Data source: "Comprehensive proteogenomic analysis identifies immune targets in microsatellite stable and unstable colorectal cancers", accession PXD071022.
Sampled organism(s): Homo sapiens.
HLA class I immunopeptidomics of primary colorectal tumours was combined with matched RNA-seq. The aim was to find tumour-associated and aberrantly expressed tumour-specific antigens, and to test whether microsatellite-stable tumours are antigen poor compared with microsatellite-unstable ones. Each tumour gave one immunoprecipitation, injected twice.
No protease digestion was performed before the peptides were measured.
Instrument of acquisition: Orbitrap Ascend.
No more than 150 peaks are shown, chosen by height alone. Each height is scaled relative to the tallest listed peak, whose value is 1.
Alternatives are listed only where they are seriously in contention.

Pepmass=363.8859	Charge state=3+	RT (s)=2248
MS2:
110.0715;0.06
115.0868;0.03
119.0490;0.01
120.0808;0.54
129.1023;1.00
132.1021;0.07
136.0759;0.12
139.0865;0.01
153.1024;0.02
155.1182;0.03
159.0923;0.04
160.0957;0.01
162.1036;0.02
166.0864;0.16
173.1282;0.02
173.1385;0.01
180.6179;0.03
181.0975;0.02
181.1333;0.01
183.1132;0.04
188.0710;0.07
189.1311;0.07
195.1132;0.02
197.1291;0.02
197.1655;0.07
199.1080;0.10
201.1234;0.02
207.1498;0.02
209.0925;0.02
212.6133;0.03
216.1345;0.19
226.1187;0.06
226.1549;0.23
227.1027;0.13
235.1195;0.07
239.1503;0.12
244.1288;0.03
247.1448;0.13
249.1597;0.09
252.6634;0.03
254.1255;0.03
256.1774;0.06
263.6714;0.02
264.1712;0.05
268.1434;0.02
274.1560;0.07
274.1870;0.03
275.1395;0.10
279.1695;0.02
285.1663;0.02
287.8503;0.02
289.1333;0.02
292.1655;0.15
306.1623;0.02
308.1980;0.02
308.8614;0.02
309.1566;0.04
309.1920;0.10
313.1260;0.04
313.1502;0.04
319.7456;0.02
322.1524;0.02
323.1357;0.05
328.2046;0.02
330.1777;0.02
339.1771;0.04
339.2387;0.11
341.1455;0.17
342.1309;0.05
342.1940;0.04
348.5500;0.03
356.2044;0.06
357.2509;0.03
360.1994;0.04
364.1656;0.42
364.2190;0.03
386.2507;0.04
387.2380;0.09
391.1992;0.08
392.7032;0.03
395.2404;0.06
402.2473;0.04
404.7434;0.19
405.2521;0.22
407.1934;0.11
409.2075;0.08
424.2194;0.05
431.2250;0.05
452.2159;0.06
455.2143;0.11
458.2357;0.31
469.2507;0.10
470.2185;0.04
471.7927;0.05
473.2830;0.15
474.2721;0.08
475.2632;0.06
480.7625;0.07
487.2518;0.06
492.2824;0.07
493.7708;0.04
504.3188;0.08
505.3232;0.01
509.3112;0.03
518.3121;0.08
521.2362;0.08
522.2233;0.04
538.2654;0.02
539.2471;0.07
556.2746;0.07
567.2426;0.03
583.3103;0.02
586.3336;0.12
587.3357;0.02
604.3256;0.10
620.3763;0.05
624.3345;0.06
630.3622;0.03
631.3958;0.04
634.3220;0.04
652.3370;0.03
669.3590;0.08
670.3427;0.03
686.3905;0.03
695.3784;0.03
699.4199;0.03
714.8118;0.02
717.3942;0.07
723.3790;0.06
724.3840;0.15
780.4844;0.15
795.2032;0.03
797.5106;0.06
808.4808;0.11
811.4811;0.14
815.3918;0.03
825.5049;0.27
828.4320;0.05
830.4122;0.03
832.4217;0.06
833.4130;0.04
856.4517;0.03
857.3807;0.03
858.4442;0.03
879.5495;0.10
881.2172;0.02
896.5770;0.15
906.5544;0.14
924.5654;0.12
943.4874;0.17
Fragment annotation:
166.0864 y1 +F
279.1695 y2 +L
504.3188 y4 +PK
252.6634 y4^2+
256.1774 b2 +VR
458.2357 b4 +SD
586.3336 b5 +K
342.1940 b6^2+ +P
811.4811 b7 +K
924.5654 b8 +L
308.1980 y5-NH3^2+
239.1503 b2-NH3
120.0808 b2-NH3^2+
906.5544 b8-H2O
505.3232 y4 isotope
587.3357 b5 isotope
Possible peptides:
* VRSDKPKLF	99%
Elemental formula: C50H84N14O13
Mass error: +1.5 ppm
Explained intensity: 17%
Backbone bonds with an ion: 6 of 8
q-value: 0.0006
Precursor neutral mass: 1088.636 Da
Order taken from the database: V1-R2, S3-D4
Further peaks fit a co-eluting peptide: QRAMMANRL/3 at m/z 364.19, with y1 132.1021, b2 285.1663, b3 356.2044, y3 402.2473, y4 473.2830, y5 604.3256